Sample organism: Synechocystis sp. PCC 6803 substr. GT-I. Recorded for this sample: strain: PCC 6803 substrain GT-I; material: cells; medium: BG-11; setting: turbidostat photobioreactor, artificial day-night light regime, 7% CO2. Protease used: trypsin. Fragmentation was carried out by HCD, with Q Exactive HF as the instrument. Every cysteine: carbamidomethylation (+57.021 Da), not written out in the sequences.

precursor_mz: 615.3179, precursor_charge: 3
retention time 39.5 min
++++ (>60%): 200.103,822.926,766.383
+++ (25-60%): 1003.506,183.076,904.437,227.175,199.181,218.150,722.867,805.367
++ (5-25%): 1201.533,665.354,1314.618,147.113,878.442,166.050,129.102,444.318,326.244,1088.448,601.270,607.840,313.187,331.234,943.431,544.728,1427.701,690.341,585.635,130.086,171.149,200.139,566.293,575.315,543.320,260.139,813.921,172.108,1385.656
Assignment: AQLSN[Deamidated]DEERVAADIIAK
Match probability: 0.99
PTMs: deamidation on N5; Formula: C77H130N22O30; Share of listed intensity explained: 69%; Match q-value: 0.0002; Species: Synechocystis sp.; Measured neutral mass: 1842.932 Da
Fragment ions: 147.11 y1; 218.15 y2; 331.23 y3; 444.32 y4; 543.32 y10(2+); 607.84 y11(2+); 665.35 y12(2+); 722.87 y13(2+); 766.38 y14(2+); 822.93 y15(2+); 200.10 b2; 313.19 b3; 129.10 y1-H2O; 130.09 y1-NH3; 200.14 y2-H2O; 1427.70 y13-NH3; 813.92 y15-H2O(2+); 878.44 y16-NH3(2+); 183.08 b2-NH3; 172.11 a2; 199.18 int II-CO; 227.18 int II